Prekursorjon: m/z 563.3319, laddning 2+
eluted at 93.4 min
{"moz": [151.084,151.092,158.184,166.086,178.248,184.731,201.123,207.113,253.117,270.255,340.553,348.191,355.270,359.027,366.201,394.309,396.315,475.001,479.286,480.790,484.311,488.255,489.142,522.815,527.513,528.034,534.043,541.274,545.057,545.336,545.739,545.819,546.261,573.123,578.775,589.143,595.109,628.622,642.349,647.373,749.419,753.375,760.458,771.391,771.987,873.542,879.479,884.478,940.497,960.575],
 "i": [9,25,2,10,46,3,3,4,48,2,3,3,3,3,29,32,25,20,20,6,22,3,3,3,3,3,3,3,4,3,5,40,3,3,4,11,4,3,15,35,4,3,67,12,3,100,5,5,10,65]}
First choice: KLLEYILSF
Match confidence: very high
Molecular formula: C56H88N10O14 | Explained intensity: 60% | Backbone bonds with an ion: 7 of 8 | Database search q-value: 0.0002 | From protein: Glycerol-3-phosphate acyltransferase 1, mitochondrial (GPAM, Q9HCL2) | Position in protein: 817-825 | Residues whose order the peaks leave open: K1-L2
Ion assignments: y1 = 166.086; y2 = 253.117; y3 = 366.201; y4 = 479.286; y5 = 642.349; y6 = 771.391; y7 = 884.478; b3 = 355.270; b4 = 484.311; b5 = 647.373; b6 = 760.458; b7 = 873.542; b8 = 960.575; b8^2 = 480.790; y3-H2O = 348.191; y6-H2O = 753.375; internal LS = 201.123

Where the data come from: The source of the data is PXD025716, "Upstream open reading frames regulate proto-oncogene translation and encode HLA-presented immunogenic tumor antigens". organism=Homo sapiens. Immunopeptidome study searching for HLA class I ligands derived from upstream open reading frames (uORFs) in malignant and benign tissues to find tumor-associated antigens. This deposit holds only benign CD34-enriched hematopoietic progenitor cells from five donors, each measured in 3 to 5 technical replicate injections. The peptides were analyzed without enzymatic digestion. Fragmentation technique: CID.